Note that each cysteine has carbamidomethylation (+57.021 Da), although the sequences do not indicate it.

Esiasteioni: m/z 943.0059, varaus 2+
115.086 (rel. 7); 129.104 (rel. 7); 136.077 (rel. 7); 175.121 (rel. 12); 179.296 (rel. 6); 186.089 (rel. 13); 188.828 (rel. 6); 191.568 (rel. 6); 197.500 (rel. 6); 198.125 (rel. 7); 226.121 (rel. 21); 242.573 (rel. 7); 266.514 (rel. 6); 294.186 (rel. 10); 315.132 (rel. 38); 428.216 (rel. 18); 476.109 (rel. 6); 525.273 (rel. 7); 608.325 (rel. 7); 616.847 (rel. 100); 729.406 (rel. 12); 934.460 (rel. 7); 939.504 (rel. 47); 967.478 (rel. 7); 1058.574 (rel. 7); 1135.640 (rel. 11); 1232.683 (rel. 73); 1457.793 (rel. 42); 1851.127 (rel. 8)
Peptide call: ANELPQPPVPEPANAGKR
Chance of being right: 90%
Modifications: none
Precursor error: +6.3 ppm
Backbone bonds with an ion: 8 of 17
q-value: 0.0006
Protein: General transcription factor II-I (GTF2I, P78347)
Protein's organism: Homo sapiens
Measured neutral mass: 1883.997 Da
Order not fixed by the main ion series: A1-N2, P8-V9, P10-K17
Fragment matches: y1 175.12, y9 939.50, y11 1135.64, y12 1232.68, y12^2 616.85, y14 1457.79, y14^2 729.41, b2 186.09, b3 315.13, b4 428.22, b5 525.27, y12-NH3^2 608.33, int PQ-CO 198.13, int PQ 226.12, int PPV 294.19

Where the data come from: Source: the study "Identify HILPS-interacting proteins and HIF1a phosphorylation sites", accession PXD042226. Material from Homo sapiens was analysed. Recorded for this sample: material: RNA pull-down eluate; treatment: bait: biotinylated sense HILPS RNA. Enzyme used for proteolysis: trypsin. MS instrument: Q Exactive | fragmentation: HCD.